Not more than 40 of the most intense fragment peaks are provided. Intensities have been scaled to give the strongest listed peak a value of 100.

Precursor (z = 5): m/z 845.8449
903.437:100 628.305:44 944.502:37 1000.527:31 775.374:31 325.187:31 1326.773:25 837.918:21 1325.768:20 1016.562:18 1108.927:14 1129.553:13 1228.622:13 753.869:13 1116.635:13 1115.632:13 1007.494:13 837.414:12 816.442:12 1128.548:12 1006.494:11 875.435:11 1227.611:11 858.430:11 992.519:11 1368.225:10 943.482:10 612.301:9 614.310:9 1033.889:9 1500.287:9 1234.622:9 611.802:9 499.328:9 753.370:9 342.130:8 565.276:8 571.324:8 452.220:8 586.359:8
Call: VRDDAAFQPQVPAPPQPRPPGHEEPWPIVLSTESPAALK
Confidence: 0.90
Mods: none
Molecular formula: C192H294N52O56
Calculated mass: 4224.1756 Da
Bond coverage: 11 of 38
Measured neutral mass: 4224.188 Da
Residues whose order the peaks leave open: V1-A6, P9-Q10, P12-W26, P27-I28, L30-S31, T32-E33, P35-K39
Annotation:
903.437:100[b8] 628.305:44[b6] 944.502:37[?] 1000.527:31[?] 775.374:31[b7] 325.187:31[internal-PQV] 1326.773:25[y13 M+1] 837.918:21[?] 1325.768:20[y13] 1016.562:18[y10] 1108.927:14[?] 1129.553:13[b10 M+1] 1228.622:13[b11 M+1] 753.869:13[?] 1116.635:13[y11 M+1] 1115.632:13[y11] 1007.494:13[?] 837.414:12[?] 816.442:12[y8] 1128.548:12[b10] 1006.494:11[?] 875.435:11[a8] 1227.611:11[b11] 858.430:11[?] 992.519:11[?] 1368.225:10[?] 943.482:10[?] 612.301:9[?] 614.310:9[b11++] 1033.889:9[?] 1500.287:9[?] 1234.622:9[?] 611.802:9[?] 499.328:9[y5] 753.370:9[?] 342.130:8[?] 565.276:8[?] 571.324:8[?] 452.220:8[b8++] 586.359:8[y6]

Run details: Taxonomy: Homo sapiens. Sample details: strain: MCF7; material: cells; extract: pan-14-3-3 immunoprecipitation. The enzyme used for digestion was trypsin. Recorded with HCD fragmentation (instrument: Orbitrap Exploris 480).